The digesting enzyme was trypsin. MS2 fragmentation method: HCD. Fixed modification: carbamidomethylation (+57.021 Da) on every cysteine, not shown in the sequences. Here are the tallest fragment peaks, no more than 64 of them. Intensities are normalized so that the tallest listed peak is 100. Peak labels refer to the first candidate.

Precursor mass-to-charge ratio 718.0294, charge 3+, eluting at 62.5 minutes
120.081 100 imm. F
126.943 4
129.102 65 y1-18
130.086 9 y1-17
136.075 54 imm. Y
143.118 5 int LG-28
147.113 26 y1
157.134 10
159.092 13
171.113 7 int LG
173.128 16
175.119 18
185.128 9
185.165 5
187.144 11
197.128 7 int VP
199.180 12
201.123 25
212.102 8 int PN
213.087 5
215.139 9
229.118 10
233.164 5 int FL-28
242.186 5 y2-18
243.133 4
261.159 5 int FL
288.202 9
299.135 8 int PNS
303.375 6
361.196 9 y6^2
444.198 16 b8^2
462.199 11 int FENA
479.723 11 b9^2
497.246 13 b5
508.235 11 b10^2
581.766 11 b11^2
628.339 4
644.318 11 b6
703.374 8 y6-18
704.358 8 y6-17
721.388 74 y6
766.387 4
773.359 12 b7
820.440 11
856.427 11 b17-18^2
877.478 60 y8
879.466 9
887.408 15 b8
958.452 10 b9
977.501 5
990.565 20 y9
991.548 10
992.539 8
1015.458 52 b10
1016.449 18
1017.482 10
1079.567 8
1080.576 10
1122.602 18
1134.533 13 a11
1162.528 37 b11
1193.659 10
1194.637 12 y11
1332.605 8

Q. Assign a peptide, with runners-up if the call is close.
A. RAPGDFENAGFLGVPNSYIK
Est. probability: 0.99

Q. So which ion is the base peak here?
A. The identity of the m/z 120.081 peak is imm. F: the immonium ion of phenylalanine.